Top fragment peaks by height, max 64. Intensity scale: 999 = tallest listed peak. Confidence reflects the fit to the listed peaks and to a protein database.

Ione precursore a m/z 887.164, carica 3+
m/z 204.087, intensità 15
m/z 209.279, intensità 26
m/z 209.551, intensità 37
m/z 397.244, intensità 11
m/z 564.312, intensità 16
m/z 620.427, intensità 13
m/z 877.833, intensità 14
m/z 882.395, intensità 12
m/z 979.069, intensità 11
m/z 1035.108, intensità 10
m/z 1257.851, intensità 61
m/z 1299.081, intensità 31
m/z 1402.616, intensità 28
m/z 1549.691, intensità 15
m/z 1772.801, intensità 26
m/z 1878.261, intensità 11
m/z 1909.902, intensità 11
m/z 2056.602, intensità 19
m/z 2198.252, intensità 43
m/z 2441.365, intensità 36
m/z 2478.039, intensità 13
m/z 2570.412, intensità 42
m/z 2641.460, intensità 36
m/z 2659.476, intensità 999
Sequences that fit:
  KKKKKKNVKFPDEDEILEKDEA, 90%
Modified residues: none
Formula: C118H199N31O38
Calculated monoisotopic mass: 2658.4592 Da
Bond coverage: 6 of 21
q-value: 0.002
Neutral mass: 2658.470 Da
Peak assignments: prec at 2659.48, b10 at 1257.85, b18 at 2198.25, b21 at 2570.41, b20 at 2441.37, y12 at 1402.62, y13 at 1549.69, b10-H2O++ at 620.43, b17++ at 1035.11

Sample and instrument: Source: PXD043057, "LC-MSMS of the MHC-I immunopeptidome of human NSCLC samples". The sample was taken from Homo sapiens. Conditions of this sample: material: lung tumor tissue; clinical group: non-small cell lung carcinoma; extract: MHC class I immunoprecipitation (W6/32), eluted peptides. Which protease was used? None; the peptides were measured undigested. Acquisition was done on orbitrap.